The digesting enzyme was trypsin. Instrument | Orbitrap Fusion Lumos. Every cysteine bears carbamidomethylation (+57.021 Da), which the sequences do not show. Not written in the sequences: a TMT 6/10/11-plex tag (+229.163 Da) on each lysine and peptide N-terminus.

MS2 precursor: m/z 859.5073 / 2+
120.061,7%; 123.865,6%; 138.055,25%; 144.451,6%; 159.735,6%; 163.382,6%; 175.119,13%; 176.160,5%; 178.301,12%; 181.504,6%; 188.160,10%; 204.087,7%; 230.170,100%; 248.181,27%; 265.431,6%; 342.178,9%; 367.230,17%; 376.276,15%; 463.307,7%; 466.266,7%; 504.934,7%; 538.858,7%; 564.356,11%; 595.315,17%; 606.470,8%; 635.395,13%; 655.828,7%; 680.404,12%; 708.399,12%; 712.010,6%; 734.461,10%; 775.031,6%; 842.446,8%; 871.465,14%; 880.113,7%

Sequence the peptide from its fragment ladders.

For precursor m/z 859.5073 and charge 2+: neutral mass 1717.000 Da.

y ladder as read from the C-terminus, with water plus a proton (19.018) as the base:
y1 376.276: +357.258 = K(+229.16)
y2 463.307: +87.031 = S
y3 564.356: +101.049 = T
y4 635.395: +71.039 = A
y5 734.461: +99.066 = V
From the end of the y ladder to the whole peptide (MH+): 983.55 = an unresolved gap

From the N-terminus, the b series, with one proton (1.007) as its origin:
b1 367.230: +366.223 = H with the terminal +229.16
b3 595.315: +228.085 = a gap (could be M + P, or N + N, in either order)
b4 708.399: +113.084 = L/I
b5 871.465: +163.066 = Y

From b 871.465, y 734.461 and the neutral mass: 113.09 = L/I

Reading, N- to C-terminus: H<gap 228.085>LYLVATSK (unresolved stretches are given as masses). Any L could be I.

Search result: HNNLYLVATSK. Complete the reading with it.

- NN: calculated 228.086, observed 228.085
Total: 1716.993 Da calculated, 1717.000 Da from the precursor.

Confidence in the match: confident, 99%
Peak annotations: cleaved tag (230.17), internal-NNL (342.18), b1 (367.23), y1 (376.28), y2 (463.31), y3 (564.36), b3 (595.32), y4 (635.40), a4 (680.40), b4 (708.40), y5 (734.46), b5 (871.47)